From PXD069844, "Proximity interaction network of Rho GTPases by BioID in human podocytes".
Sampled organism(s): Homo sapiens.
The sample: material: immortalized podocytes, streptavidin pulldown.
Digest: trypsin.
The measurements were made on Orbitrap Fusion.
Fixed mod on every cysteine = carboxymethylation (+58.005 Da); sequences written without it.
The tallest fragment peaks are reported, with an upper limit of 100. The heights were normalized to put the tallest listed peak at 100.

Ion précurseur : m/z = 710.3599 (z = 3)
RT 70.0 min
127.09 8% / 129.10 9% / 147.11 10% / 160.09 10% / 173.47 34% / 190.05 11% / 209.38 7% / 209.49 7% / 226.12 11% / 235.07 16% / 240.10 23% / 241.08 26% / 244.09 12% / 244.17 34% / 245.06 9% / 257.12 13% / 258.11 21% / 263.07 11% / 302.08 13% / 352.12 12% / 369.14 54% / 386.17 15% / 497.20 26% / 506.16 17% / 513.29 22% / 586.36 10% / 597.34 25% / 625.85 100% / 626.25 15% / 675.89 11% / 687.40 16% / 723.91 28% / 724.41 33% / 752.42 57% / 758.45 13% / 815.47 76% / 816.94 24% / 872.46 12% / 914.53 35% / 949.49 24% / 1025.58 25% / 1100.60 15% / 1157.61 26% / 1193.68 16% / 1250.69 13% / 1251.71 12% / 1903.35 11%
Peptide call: (-17.03)-QEQQEGPVGPAPSRPALQEK
ID confidence: strong
Formula: C91H145N27O32
Calculated mass: 2128.0549 Da
Precursor mass error: +1.4 ppm
Bonds covered: 9 of 19
Order not fixed by the main ion series: Q1-E2, P7-V8, P10-A11, P12-E19
Fragment annotation: y_1-18 = 129.10, y_1 = 147.11, internal EQ-18 = 240.10, b_2 = 241.08, internal QQ = 257.12, internal EQ = 258.11, b_3-17 = 352.12, b_3 = 369.14, internal EQQ = 386.17, b_4 = 497.20, y_9^2+ = 513.29, y_11^2+ = 597.34, y_12^2+ = 625.85, b_5 = 626.25, y_14^2+ = 723.91, y_14^2+ isotope = 724.41, y_15^2+ = 752.42, y_16^2+ = 816.94, y_17-17^2+ = 872.46, y_9 = 1025.58, y_11 = 1193.68, y_12 = 1250.69
Likely co-fragmented peptide: CTGGEVGATSALAPK (2+, m/z 710.34): y_2 = 244.17, b_2 = 263.07, b_5 = 506.16, y_6 = 586.36, y_8 = 758.45, y_9 = 815.47, y_10 = 914.53, y_12 = 1100.60